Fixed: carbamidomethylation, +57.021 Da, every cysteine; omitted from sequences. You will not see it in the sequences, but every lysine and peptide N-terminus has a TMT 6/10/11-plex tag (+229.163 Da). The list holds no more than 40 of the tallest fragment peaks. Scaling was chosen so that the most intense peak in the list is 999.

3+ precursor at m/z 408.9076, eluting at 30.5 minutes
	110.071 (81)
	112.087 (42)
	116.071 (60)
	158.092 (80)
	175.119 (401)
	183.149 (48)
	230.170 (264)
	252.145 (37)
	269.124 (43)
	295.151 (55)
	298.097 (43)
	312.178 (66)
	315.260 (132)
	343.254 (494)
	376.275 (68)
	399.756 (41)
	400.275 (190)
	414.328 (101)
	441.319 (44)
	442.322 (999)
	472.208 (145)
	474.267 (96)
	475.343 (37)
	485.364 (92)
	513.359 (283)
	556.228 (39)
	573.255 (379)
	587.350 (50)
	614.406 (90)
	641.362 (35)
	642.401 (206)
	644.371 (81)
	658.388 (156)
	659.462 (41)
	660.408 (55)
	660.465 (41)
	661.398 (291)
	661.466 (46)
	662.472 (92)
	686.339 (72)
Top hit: LVPITCHR [0.99]
Calculated mass: 1223.7012 Da; Precursor mass error: -0.1 ppm; Explained intensity: 60%; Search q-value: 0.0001; Organism: Felis catus; Residues whose order the peaks leave open: none
Fragment annotation: 175.119 y1 +R | 312.178 y2 +H | 472.208 y3 +C | 573.255 y4 +T | 686.339 y5 +I | 343.254 b1 +L | 442.322 b2 +V | 158.092 y1-17 | 295.151 y2-17 | 556.228 y4-17 | 315.260 a1 | 414.328 a2 | 298.097 internal-CH | 110.071 imm(H) | 112.087 imm(R-17) | 230.170 whole tag

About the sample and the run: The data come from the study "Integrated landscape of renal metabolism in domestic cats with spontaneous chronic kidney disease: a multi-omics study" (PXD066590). The sample material stems from Felis catus. Conditions of this sample: material: kidney medulla. enzyme=trypsin. For these measurements the instrument was Orbitrap Fusion Lumos.